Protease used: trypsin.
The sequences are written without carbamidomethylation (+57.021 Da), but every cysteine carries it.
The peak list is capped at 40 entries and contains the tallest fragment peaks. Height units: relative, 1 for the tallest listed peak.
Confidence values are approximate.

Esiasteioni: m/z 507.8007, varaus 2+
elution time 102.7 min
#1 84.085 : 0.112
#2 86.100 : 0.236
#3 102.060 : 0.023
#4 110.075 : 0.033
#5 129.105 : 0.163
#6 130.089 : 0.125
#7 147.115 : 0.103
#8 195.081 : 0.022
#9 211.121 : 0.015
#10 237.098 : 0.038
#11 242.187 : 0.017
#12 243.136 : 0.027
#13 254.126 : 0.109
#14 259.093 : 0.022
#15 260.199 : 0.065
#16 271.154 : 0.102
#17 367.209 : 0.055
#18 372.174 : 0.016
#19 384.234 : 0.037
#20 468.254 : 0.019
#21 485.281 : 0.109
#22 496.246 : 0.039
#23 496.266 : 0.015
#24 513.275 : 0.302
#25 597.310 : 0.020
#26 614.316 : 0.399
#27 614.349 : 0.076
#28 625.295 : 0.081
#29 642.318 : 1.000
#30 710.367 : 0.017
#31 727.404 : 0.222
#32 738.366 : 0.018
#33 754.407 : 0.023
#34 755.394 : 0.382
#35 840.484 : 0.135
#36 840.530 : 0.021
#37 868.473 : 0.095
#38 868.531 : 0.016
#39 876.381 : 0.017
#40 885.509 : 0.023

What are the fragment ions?
147.115 y1, 260.199 y2, 384.234 b3, 513.275 b4, 642.318 b5, 755.394 b6, 868.473 b7, 242.187 y2-H2O, 614.349 y5-NH3, 367.209 b3-NH3, 496.246 b4-NH3, 625.295 b5-NH3, 738.366 b6-NH3, 485.281 a4, 727.404 a6, 259.093 internal EE, 372.174 internal EEL

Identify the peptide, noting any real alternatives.
INREELLK [confident, 99%]

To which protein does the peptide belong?
Phosphogluconate dehydratase (edd, P56111, Helicobacter pylori), residues 202 to 209.

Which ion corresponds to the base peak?
m/z 642.318 is b5: the first 5 residues (INREE), charge 1+.